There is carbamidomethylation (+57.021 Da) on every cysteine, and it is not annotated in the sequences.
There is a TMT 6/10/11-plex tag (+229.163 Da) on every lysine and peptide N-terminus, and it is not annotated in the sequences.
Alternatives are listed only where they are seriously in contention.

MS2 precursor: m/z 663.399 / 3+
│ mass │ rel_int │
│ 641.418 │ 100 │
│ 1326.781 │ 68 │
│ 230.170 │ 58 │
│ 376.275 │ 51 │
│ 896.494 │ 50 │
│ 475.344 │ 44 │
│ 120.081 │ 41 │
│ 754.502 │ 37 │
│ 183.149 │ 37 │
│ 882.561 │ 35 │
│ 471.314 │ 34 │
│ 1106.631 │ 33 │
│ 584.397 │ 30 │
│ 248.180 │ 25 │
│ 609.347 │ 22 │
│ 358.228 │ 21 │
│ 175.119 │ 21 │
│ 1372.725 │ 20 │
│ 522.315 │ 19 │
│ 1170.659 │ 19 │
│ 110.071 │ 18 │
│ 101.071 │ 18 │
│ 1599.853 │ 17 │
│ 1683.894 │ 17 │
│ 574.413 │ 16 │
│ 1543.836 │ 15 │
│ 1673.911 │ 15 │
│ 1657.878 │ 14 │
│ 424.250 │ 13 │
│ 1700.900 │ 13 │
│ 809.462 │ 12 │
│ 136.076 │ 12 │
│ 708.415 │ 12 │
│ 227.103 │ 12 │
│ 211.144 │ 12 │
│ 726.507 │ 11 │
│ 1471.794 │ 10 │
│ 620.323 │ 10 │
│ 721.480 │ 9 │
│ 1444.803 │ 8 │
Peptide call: QLLGLQPISTVSPLHR - 99%
Modified residues: only the fixed ones; Calculated mass: 1987.1781 Da; Cleavages seen: 12 of 15; Source protein: Protein mono-ADP-ribosyltransferase PARP4 (PARP4, Q9UKK3); Protein's organism: Homo sapiens; Precursor neutral mass: 1987.175 Da; Order not fixed by the main ion series: P7-I8, P13-H15
Peak annotations: y1 (175.12), y4 (522.32), y5 (609.35), y6 (708.42), y7 (809.46), y8 (896.49), y10 (1106.63), b1 (358.23), b2 (471.31), b3 (584.40), b4 (641.42), b5 (754.50), b6 (882.56), a5 (726.51), PI-CO internal (183.15), PI internal (211.14), Q immonium (101.07), H immonium (110.07), whole tag (230.17)

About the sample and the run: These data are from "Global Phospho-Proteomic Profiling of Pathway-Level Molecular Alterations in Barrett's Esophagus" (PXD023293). Organism(s): Homo sapiens. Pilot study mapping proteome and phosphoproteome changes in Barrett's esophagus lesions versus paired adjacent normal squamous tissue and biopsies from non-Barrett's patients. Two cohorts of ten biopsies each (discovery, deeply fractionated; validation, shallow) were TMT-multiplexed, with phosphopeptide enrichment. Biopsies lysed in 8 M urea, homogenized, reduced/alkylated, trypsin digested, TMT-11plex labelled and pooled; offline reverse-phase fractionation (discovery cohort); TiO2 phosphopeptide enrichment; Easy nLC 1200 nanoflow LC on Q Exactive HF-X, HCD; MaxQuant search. The protease here was trypsin. Data were collected on Q Exactive HF-X. Processing: isotope clusters collapsed and converted to charge 1; other peaks left as measured.